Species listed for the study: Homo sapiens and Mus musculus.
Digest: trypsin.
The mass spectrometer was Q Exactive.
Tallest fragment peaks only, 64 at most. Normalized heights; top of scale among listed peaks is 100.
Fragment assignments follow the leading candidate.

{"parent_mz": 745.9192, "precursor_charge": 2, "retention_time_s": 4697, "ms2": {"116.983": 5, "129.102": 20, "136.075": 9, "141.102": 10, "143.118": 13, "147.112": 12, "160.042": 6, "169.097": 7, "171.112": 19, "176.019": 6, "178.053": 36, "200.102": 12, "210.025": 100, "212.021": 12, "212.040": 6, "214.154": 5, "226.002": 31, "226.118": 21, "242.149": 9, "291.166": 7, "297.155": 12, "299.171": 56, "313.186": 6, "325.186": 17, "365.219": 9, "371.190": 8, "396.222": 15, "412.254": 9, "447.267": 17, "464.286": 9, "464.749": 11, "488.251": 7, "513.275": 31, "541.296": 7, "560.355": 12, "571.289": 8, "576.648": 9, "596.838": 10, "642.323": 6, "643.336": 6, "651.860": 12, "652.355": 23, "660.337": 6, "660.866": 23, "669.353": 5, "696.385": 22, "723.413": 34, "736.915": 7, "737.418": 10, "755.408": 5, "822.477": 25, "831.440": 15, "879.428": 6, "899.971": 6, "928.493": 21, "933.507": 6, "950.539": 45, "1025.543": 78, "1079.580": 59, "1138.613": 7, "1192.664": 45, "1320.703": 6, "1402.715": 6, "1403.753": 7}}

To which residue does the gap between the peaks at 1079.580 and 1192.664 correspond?
Observed difference: 113.084. Matching residue: leucine or isoleucine (L/I). Residue mass: 113.084.

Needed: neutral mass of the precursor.
M = (m/z − 1.00728) × 2 = 1489.824 Da.

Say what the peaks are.
147.112	y1
291.166	y3
447.267	y4
560.355	y5
723.413	y6
822.477	y7
950.539	y8
1079.580	y9
1192.664	y10
596.838	y10^2
660.866	y11^2
696.385	y12^2
171.112	b2
299.171	b3
412.254	b4
541.296	b5
669.353	b6
129.102	y1-H2O
933.507	y8-NH3
651.860	y11-H2O^2
652.355	y11-NH3^2
143.118	a2
736.915	p-H2O^2
200.102	internal AQ
214.154	internal QL-CO
242.149	internal QL
313.186	internal AQL
371.190	internal QLE
136.075	Y immonium
737.418	p-H2O^2+i

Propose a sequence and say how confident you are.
{"VAQLEQVYIRGSK": "confident, 99%"}

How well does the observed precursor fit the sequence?
Theory gives m/z 745.9199; the error is then -1.0 ppm.